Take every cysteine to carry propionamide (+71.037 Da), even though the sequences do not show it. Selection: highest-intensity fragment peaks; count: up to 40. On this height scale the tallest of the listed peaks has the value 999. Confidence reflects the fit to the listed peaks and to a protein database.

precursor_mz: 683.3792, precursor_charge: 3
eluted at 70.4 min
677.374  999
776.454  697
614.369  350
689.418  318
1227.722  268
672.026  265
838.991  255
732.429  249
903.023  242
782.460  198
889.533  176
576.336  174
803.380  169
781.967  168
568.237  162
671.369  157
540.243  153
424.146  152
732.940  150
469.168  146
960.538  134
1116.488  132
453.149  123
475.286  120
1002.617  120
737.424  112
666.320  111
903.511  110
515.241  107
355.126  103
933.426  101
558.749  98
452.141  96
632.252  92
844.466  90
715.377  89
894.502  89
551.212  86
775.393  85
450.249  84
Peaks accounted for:
y4+ 475.29
y5+ +T 576.34
y6+ +L 689.42
y7+ +S 776.45
y8+ +L 889.53
y9+ +L 1002.62
y11+ +PQ 1227.72
y11++ 614.37
y13++ +VH 732.43
y14++ +V 781.97
y15++ +N 838.99
y16++ +Q 903.02
y17++ +D 960.54
y16-NH3++ 894.50
b3-NH3+ 355.13
b4-NH3+ 469.17
b5-NH3+ 568.24
b6-H2O+ 666.32
b7-H2O+ 803.38
b9-NH3++ 515.24
parent-H2O+++ 677.37
int(NVVH) 450.25
Peptide: QDQNVVHPQLLSLTSQLK, 99%
Calculated mass: 2047.1062 Da
Backbone bonds with an ion: 12 of 17
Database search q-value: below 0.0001
From protein: Solute carrier family 12 member 5 (SLC12A5, Q9H2X9)
Species: Homo sapiens
Precursor neutral mass: 2047.116 Da
Peptide ends: one end was not made by the enzyme
Order not shown by the fragments: V6-H7, P8-Q9, S15-K18

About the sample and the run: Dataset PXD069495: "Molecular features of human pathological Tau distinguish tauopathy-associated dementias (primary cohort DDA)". organism=Homo sapiens. Sample details: material: cerebral cortex; clinical group: chronic traumatic encephalopathy; extract: sarkosyl-insoluble fraction. Digestion: trypsin. Source instrument: timsTOF Pro.